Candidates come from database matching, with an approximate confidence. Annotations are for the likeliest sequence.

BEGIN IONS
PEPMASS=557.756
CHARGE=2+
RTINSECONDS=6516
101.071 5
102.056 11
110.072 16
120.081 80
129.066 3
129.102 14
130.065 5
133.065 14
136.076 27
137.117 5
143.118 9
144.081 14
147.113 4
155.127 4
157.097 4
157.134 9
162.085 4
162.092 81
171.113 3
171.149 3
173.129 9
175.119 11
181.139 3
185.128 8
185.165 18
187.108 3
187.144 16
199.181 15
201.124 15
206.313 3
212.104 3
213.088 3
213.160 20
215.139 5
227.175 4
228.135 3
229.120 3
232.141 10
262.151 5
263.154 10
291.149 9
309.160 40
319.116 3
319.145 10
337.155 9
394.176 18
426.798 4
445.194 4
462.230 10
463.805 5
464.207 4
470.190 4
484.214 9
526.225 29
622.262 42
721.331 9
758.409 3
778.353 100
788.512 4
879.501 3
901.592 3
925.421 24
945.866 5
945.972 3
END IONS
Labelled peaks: 175.119 y1, 232.141 y2, 462.230 y4, 622.262 y5, 721.331 y6, 778.353 y7, 925.421 y8, 337.155 b2, 394.176 b3, 319.145 b2-H2O, 162.092 a1, 309.160 a2, 129.102 GV-CO internal, 157.097 GV internal, 102.056 immonium E, 120.081 immonium F
Ranked matches:
1. (ac)-FFGVC(cam)TEGR: 99%
Modified residues: acetylation on the N-terminus and carbamidomethylation on C5; Molecular formula: C49H71N13O15S; Explained intensity: 57%; Backbone bonds with an ion: 7 of 8; Protein's organism: Homo sapiens; Observed mass: 1113.497 Da

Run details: Origin (species): Homo sapiens. Conditions of this sample: strain: SH-SY5Y; material: cells; genotype: tetracycline-inducible TrkA expression, induced; treatment: NGF, unstimulated control (SILAC mix); method: Q Exactive, triple SILAC labelling; extract: TrkA interactome pull-down; silac time points: 0, 5, 10 min. The protease here was trypsin. Fragmentation | HCD.